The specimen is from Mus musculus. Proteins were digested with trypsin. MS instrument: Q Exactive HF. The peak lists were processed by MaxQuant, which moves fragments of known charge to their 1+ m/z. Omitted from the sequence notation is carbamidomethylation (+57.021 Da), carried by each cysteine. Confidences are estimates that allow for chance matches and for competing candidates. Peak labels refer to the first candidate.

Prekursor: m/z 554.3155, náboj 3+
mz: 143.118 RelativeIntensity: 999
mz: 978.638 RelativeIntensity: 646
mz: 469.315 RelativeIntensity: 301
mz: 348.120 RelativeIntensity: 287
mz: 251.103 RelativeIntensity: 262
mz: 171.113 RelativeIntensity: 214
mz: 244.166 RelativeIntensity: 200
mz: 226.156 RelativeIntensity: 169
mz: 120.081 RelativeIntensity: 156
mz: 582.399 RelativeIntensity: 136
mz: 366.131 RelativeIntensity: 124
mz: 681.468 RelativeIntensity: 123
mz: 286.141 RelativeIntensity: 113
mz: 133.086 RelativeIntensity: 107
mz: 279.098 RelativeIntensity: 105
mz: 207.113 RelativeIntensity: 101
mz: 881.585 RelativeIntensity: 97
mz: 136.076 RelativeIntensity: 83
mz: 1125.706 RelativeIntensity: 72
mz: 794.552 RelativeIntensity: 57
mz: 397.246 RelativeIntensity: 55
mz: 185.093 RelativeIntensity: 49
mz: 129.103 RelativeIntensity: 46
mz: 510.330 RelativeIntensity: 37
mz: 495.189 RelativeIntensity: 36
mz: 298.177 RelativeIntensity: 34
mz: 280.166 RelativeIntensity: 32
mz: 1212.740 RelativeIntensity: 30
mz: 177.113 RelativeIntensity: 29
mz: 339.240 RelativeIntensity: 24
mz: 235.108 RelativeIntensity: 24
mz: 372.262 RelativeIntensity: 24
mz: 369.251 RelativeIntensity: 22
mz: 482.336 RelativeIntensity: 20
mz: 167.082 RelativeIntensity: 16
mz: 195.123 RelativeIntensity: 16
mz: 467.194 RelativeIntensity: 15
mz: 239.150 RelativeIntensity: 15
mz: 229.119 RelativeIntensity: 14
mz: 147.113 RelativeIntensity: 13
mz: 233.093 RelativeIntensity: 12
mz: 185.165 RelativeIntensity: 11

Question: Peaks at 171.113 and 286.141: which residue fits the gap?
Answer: Delta = 115.028; match: aspartate (D) (residue mass 115.027).

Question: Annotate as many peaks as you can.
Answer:
mz,ion
147.113,y1+
244.166,y2+
372.262,y3+
469.315,y4+
582.399,y5+
681.468,y6+
794.552,y7+
881.585,y8+
978.638,y9+
1125.706,y10+
1212.740,y11+
171.113,b2+
286.141,b3+
129.103,y1-H2O+
226.156,y2-H2O+
143.118,a2+
167.082,int. PS-H2O
185.093,int. PS
207.113,int. SF-CO
229.119,int. ID
233.093,int. YS-H2O
235.108,int. SF
251.103,int. YS
279.098,int. DY
280.166,int. PSL-H2O
298.177,int. PSL
339.240,int. LPK
348.120,int. DYS-H2O
366.131,int. DYS
397.246,int. PSLV
510.330,int. PSLVL
120.081,immonium F
136.076,immonium Y

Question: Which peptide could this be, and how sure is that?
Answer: GIDYSFPSLVLPKPK
Confidence in the match: almost certain, 99%

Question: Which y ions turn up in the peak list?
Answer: y1, y2, y3, y4, y5, y6, y7, y8, y9, y10 and y11.

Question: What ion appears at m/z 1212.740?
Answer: Peak m/z 1212.740 -> y11+: the last 11 residues (SFPSLVLPKPK), charge 1+.